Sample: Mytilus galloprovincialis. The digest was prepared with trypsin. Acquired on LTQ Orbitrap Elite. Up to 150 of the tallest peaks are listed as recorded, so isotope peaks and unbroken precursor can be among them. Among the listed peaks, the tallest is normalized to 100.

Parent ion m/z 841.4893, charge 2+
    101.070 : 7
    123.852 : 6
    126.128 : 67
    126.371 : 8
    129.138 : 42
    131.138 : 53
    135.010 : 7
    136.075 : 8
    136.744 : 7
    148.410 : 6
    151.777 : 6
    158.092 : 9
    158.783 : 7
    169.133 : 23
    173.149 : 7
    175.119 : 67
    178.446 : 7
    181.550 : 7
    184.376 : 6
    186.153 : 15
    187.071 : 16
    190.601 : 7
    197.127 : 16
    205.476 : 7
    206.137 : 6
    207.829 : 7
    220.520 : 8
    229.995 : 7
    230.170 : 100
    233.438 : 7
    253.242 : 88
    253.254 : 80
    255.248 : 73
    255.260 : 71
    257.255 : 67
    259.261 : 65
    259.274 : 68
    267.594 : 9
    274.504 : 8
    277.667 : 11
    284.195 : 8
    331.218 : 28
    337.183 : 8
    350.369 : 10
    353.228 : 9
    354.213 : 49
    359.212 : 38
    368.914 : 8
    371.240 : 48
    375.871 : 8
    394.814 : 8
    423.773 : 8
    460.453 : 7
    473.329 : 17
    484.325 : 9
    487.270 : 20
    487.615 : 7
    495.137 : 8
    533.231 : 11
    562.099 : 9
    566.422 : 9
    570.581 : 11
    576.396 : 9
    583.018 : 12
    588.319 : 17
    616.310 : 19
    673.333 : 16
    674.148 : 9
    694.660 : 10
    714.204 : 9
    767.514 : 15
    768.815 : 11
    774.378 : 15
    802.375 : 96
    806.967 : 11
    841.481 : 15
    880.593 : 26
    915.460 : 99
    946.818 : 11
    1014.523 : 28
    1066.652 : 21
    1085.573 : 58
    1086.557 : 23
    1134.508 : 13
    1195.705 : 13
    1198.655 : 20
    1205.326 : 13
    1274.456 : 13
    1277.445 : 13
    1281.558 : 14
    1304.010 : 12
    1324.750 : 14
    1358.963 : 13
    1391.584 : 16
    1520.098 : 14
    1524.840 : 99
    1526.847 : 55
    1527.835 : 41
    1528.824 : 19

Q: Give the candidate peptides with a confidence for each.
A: (+229.16)-EQEGELVALIPVR - confident, 99%

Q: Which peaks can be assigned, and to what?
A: [(230.170, "intact tag"), (915.460, "b6"), (802.375, "b5"), (126.128, "tag reporter"), (175.119, "y1"), (1085.573, "b8"), (131.138, "tag reporter"), (354.213, "y3-NH3"), (371.240, "y3"), (129.138, "tag reporter"), (359.212, "b1"), (1014.523, "b7"), (331.218, "a1"), (880.593, "y8"), (1066.652, "y10"), (1198.655, "b9"), (487.270, "b2"), (616.310, "b3"), (588.319, "a3"), (673.333, "b4"), (841.481, "parent^2"), (767.514, "y7"), (774.378, "a5"), (1195.705, "y11"), (158.092, "y1-NH3"), (353.228, "y3-H2O"), (484.325, "y4"), (284.195, "internal-LVA"), (101.070, "immonium Q")]

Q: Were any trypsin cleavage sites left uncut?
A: Missed sites: 0.

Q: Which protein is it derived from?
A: Transmembrane protein 106B (MGAL_10B051853, A0A8B6CCV5), residues 54 to 66.